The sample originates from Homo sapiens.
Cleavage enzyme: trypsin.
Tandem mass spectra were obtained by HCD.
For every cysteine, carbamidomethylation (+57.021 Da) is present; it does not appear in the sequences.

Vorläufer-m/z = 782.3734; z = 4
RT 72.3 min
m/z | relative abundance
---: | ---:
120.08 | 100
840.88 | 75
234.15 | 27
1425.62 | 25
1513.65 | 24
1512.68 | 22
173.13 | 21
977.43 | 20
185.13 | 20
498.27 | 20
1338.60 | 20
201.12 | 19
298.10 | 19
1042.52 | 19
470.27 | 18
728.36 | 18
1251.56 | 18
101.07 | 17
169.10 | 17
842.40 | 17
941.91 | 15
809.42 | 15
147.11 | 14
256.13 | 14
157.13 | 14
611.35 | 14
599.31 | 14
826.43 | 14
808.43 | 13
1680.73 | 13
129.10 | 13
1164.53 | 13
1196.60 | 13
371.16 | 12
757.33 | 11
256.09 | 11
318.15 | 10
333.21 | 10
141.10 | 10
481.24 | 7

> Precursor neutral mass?
The m/z less the proton mass (1.00728), all multiplied by 4, is 3125.464 Da.

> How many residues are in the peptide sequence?
The peptide is 29 residues long.

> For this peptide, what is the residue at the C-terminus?
That is lysine (K).

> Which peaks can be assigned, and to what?
y1 at 147.11, y2 at 234.15, y3 at 333.21, y4 at 470.27, y5 at 599.31, y6 at 728.36, y9 at 1164.53, y10 at 1251.56, y11 at 1338.60, y12 at 1425.62, y13 at 1512.68, y15 at 1680.73, y15²⁺ at 840.88, y17²⁺ at 941.91, y18²⁺ at 977.43, b2 at 185.13, b5 at 498.27, b6 at 611.35, b8 at 826.43, y1-H2O at 129.10, b5-NH3 at 481.24, b8-H2O at 808.43, b8-NH3 at 809.42, b10-H2O at 1042.52, a2 at 157.13, int PA-CO at 141.10, int PA at 169.10, int SI-CO at 173.13, int SI at 201.12, int PAS at 256.13, int ASDP at 371.16, immonium Q at 101.07, immonium F at 120.08

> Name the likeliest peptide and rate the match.
- LAQNALNTFSIASDPASSSSCYLEEHVSK [near certain, 99%]

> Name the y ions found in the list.
y1, y2, y3, y4, y5, y6, y9, y10, y11, y12, y13, y15, y17 and y18.

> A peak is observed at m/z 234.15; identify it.
At m/z 234.15 the ion is y2, which denotes the last 2 residues (SK), charge 1+.

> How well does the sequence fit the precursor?
The error is +1.1 ppm, given a calculated m/z of 782.3726.